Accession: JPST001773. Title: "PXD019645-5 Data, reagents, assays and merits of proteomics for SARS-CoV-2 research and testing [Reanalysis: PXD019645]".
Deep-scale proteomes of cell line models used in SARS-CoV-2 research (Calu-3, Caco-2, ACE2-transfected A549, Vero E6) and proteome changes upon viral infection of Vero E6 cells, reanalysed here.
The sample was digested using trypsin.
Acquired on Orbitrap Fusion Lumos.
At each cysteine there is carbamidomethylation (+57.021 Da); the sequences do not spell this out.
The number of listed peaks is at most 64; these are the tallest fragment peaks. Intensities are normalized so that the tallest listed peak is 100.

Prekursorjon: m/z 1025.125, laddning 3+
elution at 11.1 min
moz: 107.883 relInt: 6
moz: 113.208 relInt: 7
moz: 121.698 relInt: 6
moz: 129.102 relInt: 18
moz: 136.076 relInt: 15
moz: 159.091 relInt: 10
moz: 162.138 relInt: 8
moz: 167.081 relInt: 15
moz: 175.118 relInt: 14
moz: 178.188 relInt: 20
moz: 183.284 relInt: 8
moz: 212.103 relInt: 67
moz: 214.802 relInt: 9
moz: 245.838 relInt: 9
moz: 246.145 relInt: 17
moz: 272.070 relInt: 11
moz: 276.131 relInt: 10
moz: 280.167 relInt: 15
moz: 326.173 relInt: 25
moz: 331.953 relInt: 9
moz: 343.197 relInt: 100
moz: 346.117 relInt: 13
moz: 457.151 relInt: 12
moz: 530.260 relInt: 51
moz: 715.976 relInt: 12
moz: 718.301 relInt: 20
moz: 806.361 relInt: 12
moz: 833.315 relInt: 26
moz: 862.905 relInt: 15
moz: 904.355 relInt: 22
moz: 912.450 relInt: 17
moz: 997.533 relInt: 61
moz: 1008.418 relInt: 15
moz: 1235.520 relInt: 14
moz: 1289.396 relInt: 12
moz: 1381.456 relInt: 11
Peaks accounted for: 246.145 -> y2, 343.197 -> y3, 718.301 -> b6, 833.315 -> b7, 904.355 -> b8, 806.361 -> b14(2+), 862.905 -> b15(2+), 326.173 -> y3-NH3, 346.117 -> internal CQG, 136.076 -> imm(Y)
Putative peptide: KSEDEEDASKDTYIIECQGIGM(ox)TNPNL
Match confidence: high
Modifications: oxidation on M22; Explained intensity: 37%; Bonds covered: 7 of 26; Precursor neutral mass: 3072.353 Da